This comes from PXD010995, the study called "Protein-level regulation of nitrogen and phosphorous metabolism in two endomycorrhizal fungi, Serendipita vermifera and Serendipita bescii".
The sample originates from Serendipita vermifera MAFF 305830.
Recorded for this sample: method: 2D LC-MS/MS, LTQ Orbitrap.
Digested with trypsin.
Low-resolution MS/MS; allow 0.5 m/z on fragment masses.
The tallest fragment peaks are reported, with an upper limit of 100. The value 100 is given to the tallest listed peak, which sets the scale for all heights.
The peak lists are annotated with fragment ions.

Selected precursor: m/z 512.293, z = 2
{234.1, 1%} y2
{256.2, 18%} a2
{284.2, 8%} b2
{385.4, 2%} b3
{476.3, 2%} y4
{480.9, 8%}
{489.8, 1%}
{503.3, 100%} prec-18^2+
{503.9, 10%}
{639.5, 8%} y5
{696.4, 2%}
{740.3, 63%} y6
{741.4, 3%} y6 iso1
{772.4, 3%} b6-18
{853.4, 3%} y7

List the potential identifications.
(+57.02)-LLTYLESK, probability 0.85